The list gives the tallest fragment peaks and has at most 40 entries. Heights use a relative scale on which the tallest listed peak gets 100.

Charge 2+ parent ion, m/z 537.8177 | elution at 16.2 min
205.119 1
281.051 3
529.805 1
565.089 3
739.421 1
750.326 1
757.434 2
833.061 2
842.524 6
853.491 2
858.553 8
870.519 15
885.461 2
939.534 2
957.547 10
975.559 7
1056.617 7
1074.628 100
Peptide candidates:
- SEKRKQISV, probability 0.99
Error: +1.4 ppm
Explained intensity: 85%
Bonds covered: 4 of 8
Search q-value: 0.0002
Protein: Glycogen phosphorylase, brain form (PYGB, P11216)
Organism: Homo sapiens
Order not fixed by the main ion series: S1-E2, K3-Q6
Ions assigned:
205.119 1 y2
281.051 3 ?
529.805 1 ?
565.089 3 ?
739.421 1 b6-H2O
750.326 1 ?
757.434 2 b6
833.061 2 ?
842.524 6 a7
853.491 2 b7-NH3
858.553 8 y7
870.519 15 b7
885.461 2 ?
939.534 2 b8-H2O
957.547 10 b8
975.559 7 ?
1056.617 7 ?
1074.628 100 precursor

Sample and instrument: Material from Homo sapiens was analysed. Sample conditions: material: primary tumor tissue (large intestine); clinical group: mucinous adenocarcinoma; extract: HLA class I peptides (W6/32 immunoprecipitation). The samples were not digested with a protease. Mass spectrometer used: Orbitrap Ascend.